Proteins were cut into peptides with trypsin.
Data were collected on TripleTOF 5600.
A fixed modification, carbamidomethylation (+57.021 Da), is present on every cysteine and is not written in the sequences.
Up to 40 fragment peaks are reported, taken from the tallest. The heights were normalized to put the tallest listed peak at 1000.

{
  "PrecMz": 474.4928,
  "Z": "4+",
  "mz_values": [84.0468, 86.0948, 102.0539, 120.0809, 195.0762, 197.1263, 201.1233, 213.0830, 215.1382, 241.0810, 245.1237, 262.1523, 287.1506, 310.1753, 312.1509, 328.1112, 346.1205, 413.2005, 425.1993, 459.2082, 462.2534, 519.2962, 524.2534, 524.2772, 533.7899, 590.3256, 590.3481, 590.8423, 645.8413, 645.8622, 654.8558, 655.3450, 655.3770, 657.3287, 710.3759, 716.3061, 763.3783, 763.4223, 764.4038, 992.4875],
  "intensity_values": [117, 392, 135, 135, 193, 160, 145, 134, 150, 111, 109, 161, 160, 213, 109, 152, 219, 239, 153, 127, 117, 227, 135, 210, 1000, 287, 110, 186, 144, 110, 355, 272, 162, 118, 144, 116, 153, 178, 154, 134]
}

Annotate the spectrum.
{"262.1523": "y2", "519.2962": "y5", "763.4223": "y7", "533.7899": "y9^2", "590.3256": "y10^2", "654.8558": "y11^2", "346.1205": "b3", "459.2082": "b4", "716.3061": "b6", "245.1237": "y2-NH3", "645.8413": "y11-H2O^2", "710.3759": "y12-NH3^2", "213.0830": "b2-H2O", "328.1112": "b3-H2O", "102.0539": "a1", "201.1233": "internal-SI", "86.0948": "immonium L/I", "120.0809": "immonium F"}

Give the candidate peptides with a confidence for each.
1) ETDLQELFRPFGSISR: 0.99

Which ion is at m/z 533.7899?
Assignment for m/z 533.7899: y9^2, i.e. the last 9 residues (FRPFGSISR), charge 2+.

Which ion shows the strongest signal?
m/z 533.7899 corresponds to y9^2, i.e. the last 9 residues (FRPFGSISR), charge 2+.

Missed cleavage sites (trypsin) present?
Missed cleavages: none.

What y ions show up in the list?
y2, y5, y7, y9, y10 and y11.